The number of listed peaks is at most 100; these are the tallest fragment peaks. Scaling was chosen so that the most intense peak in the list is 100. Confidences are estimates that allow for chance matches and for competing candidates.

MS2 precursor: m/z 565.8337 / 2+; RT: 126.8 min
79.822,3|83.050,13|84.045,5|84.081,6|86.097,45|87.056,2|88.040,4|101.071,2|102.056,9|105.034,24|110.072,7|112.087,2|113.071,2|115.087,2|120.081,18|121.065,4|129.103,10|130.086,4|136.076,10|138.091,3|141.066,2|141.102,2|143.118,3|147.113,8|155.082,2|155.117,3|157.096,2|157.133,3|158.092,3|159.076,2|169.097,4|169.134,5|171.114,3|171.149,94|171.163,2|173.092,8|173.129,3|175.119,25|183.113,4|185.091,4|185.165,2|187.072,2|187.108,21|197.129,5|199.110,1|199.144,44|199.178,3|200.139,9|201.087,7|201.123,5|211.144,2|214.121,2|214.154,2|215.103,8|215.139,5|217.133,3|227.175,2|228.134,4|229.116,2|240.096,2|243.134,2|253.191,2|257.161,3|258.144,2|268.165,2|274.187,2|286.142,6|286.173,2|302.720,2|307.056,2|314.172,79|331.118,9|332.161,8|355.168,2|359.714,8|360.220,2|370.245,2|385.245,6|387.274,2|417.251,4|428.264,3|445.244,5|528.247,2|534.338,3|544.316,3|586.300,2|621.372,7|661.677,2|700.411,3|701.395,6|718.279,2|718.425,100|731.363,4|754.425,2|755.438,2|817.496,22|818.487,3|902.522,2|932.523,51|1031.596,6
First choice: VVDVPSFIVR
Est. probability: 99%
Theoretical neutral mass: 1129.6495 Da; Precursor error: +2.9 ppm; Share of listed intensity explained: 69%; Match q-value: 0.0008; Protein's organism: Caenorhabditis elegans; Neutral mass: 1129.653 Da
Marked peaks: 718.425 = y6+, 171.149 = a2+, 314.172 = b3+, 932.523 = y8+, 86.097 = immonium L/I, 199.144 = b2+, 175.119 = y1+, 817.496 = y7+, 187.108 = VD-CO internal, 120.081 = immonium F, 359.714 = y6++, 332.161 = PSF internal, 215.103 = VD internal, 621.372 = y5+, 701.395 = y6-NH3+, 1031.596 = y9+, 445.244 = PSFI internal, 169.134 = VP-CO internal, 197.129 = VP internal, 185.091 = PS internal, 88.040 = immonium D, 700.411 = y6-H2O+, 257.161 = y2-NH3+, 534.338 = y4+, 544.316 = PSFIV internal, 158.092 = y1-NH3+, 274.187 = y2+, 286.173 = a3+, 387.274 = y3+, 112.087 = immonium R-NH3, 370.245 = y3-NH3+, 157.096 = PS-CO internal

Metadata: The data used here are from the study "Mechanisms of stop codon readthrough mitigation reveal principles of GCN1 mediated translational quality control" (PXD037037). The study covers Caenorhabditis elegans and Homo sapiens. The digesting enzyme was trypsin. Fragmentation by HCD; spectra measured on Q Exactive HF.